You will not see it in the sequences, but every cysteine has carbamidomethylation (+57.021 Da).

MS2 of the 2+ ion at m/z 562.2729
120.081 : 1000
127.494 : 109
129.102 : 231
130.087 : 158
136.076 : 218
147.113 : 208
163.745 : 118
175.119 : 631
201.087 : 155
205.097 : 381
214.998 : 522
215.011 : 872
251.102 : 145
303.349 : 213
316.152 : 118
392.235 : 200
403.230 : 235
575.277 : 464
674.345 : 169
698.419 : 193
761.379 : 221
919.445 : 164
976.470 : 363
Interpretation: FGGTSVGDLDR
How sure: near certain, 99%
Modifications: none
Theoretical neutral mass: 1122.5306 Da
Precursor mass error: +0.6 ppm
Explained intensity: 51%
Cleavages seen: 7 of 10
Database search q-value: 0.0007
Protein: Aspartokinase (NAMH_1214, B9LAF0)
Ions assigned: 120.081 = imm F; 175.119 = y1; 205.097 = b2; 403.230 = y3; 575.277 = y5; 674.345 = y6; 761.379 = y7; 919.445 = y9; 976.470 = y10

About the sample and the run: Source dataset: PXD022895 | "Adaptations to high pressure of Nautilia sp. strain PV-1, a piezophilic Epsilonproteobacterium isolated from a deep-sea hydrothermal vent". The sample was prepared from Nautilia sp. PV-1. Recorded for this sample: strain: PV-1; material: cells; genome: NZ_CP026530. The peptides come from proteins digested with trypsin. The instrument used was Q Exactive HF.